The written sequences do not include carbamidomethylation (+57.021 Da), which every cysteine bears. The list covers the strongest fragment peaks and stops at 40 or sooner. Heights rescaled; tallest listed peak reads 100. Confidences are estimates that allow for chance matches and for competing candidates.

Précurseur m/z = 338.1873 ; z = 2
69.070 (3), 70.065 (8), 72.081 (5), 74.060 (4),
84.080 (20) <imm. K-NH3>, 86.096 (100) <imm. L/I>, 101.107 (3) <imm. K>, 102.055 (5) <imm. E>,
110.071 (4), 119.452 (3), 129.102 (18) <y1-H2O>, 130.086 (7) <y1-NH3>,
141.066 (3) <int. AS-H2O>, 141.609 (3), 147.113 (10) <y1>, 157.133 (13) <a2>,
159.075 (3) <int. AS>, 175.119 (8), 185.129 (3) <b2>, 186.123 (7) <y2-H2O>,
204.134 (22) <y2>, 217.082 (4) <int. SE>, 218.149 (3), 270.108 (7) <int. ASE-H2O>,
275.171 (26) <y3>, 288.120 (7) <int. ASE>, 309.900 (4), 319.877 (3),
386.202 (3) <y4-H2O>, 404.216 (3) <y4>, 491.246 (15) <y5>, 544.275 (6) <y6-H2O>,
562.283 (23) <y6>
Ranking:
1. IASEAGK (secure)
Mods: none
Elemental formula: C28H50N8O11
Precursor error: +0.2 ppm
Intensity explained: 87%
Bond coverage: 6 of 6
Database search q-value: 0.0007
Taxon: Toxoplasma gondii
Observed mass: 674.360 Da
Order not shown by the fragments: none

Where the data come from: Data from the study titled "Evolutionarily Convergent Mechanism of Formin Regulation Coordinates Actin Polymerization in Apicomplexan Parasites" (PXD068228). The sample material stems from Toxoplasma gondii ME49. Recorded for this sample: strain: ME49; extract: in-gel tryptic digest. Proteins were digested with trypsin. Spectrometer: Orbitrap Eclipse.